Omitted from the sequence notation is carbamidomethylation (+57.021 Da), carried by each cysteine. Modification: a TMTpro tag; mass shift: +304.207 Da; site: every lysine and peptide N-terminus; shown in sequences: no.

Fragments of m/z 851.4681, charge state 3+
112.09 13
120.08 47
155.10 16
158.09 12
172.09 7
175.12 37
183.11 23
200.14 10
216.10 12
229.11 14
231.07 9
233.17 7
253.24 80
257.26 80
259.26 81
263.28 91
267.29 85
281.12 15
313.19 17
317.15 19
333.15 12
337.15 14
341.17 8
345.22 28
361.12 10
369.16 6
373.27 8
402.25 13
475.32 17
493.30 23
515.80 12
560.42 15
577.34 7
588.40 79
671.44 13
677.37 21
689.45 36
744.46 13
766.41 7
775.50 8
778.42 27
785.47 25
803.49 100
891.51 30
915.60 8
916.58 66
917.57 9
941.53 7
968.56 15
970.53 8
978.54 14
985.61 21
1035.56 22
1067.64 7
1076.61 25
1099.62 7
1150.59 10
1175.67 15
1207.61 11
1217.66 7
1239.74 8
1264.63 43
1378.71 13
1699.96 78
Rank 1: LGITNLCVIGGDGSLTGANIFR - 0.99
Molecular formula: C105[13C]7H187N29[15N]2O34S; Order taken from the database: L1-G2, G17-F21
Explained peaks:
112.09 13 ?
120.08 47 immonium F
155.10 16 ?
158.09 12 y1-NH3
172.09 7 ?
175.12 37 y1
183.11 23 ?
200.14 10 ?
216.10 12 internal TN
229.11 14 ?
231.07 9 ?
233.17 7 ?
253.24 80 ?
257.26 80 ?
259.26 81 ?
263.28 91 ?
267.29 85 ?
281.12 15 ?
313.19 17 ?
317.15 19 ?
333.15 12 ?
337.15 14 ?
341.17 8 ?
345.22 28 ?
361.12 10 ?
369.16 6 ?
373.27 8 ?
402.25 13 ?
475.32 17 b2
493.30 23 ?
515.80 12 ?
560.42 15 a3
577.34 7 ?
588.40 79 b3
671.44 13 b4-H2O
677.37 21 y6
689.45 36 b4
744.46 13 ?
766.41 7 ?
775.50 8 a5
778.42 27 y7
785.47 25 ?
803.49 100 b5
891.51 30 y8
915.60 8 ?
916.58 66 b6
917.57 9 ?
941.53 7 ?
968.56 15 ?
970.53 8 ?
978.54 14 y9
985.61 21 ?
1035.56 22 y10
1067.64 7 ?
1076.61 25 b7
1099.62 7 ?
1150.59 10 y11
1175.67 15 b8
1207.61 11 y12
1217.66 7 ?
1239.74 8 ?
1264.63 43 y13
1378.71 13 ?
1699.96 78 ?

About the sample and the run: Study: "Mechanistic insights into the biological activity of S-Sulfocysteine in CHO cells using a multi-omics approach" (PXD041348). organism=Cricetulus griseus. The digesting enzyme was trypsin. Data were collected on timsTOF Pro.